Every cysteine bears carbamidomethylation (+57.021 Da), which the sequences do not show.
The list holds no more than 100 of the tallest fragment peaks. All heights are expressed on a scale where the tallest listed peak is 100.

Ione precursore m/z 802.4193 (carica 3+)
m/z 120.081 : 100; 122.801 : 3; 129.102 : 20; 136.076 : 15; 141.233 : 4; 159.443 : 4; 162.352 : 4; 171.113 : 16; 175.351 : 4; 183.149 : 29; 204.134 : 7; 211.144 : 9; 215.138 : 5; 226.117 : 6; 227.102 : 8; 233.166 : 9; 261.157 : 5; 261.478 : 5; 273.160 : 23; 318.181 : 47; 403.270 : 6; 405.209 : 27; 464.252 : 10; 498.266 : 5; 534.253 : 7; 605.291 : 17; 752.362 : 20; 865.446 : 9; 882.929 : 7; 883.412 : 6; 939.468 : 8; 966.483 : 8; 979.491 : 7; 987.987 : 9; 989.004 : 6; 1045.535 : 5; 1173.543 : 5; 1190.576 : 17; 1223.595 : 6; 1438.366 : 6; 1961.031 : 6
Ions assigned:
y2 261.16
y4 405.21
y5 534.25
y6 605.29
y7 752.36
y8 865.45
y9 966.48
y11 1190.58
y17++ 882.93
y18++ 939.47
y19++ 987.99
b2 171.11
b3 318.18
y1-H2O 129.10
y11-NH3 1173.54
y19-NH3++ 979.49
int IP-CO 183.15
int IP 211.14
int TL 215.14
immonium F 120.08
Best hit: IGFIPLGETSSLSHTLFAESGNK [high]
PTMs: none | Precursor error: +3.6 ppm | Share of listed intensity explained: 71% | Backbone bonds with an ion: 13 of 22 | Precursor neutral mass: 2404.236 Da

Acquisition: Organism: Homo sapiens. Dynamic SILAC proteomics measured protein degradation rates in quiescent human primary fibroblasts that were wild type, ATG5 knockout or ATG7 knockout. Cells were labeled with heavy arginine and lysine for 0 to 6 days to compare basal autophagic flux between genotypes. Experimental condition: strain: HCA2-hTert; material: primary fibroblasts; genotype: ATG5 knockout; treatment: heavy SILAC labeling (13C6 Arg, 13C6 Lys); time: 0 days of labeling; medium: SILAC MEM with 15% dialyzed FBS; setting: confluent quiescent culture. Fragmentation by HCD.